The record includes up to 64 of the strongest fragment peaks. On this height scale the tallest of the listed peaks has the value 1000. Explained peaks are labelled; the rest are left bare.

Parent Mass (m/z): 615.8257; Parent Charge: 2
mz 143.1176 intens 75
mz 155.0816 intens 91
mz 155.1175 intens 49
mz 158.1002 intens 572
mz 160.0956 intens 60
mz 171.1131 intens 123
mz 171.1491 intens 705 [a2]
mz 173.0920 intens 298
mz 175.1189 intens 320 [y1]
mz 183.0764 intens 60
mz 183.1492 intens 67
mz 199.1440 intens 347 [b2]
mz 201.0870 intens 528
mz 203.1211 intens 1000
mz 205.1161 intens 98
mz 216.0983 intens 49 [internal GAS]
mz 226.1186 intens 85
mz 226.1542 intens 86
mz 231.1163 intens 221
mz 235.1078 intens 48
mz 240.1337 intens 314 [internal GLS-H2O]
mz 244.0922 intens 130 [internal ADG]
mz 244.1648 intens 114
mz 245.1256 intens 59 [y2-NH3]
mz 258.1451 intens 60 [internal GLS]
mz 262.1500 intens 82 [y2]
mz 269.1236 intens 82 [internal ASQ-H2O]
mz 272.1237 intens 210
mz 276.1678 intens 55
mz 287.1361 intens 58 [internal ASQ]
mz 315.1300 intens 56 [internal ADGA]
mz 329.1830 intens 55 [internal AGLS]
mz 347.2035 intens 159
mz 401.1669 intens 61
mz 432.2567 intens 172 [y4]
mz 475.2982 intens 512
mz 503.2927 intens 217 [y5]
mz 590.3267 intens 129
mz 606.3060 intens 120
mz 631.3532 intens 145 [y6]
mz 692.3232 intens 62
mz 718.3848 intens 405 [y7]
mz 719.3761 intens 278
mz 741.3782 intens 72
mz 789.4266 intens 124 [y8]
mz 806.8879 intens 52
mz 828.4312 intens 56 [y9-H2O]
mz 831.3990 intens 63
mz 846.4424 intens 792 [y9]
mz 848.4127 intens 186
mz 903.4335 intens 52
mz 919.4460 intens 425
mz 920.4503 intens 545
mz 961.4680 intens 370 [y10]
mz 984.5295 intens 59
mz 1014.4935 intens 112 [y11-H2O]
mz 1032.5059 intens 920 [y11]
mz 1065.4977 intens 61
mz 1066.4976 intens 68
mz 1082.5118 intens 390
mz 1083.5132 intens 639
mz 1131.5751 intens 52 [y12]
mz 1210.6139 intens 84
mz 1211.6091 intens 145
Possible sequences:
1) VVADGASQAGLSR (99%)
Modified residues: none
Formula: C50H87N17O19
Precursor mass error: +0.4 ppm
Explained intensity: 42%
Bonds covered: 11 of 12
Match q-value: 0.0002
Protein match: Cytochrome b-c1 complex subunit 2, mitochondrial (MMYC01_202011, A0A175WDA3)
Residues: 221-233
Taxon: Madurella mycetomatis
Order taken from the database: G10-L11

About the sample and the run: Organism(s): Madurella mycetomatis. Experimental condition: strain: MM55; material: mycelia; treatment: iron limitation; time: 7 days; medium: iron-deplete yeast nitrogen base with glucose and glutamine, pH 6.5; extract: SDS lysate, FASP tryptic digest. The proteins underwent trypsin digestion. How were the spectra acquired? On Q Exactive, using HCD.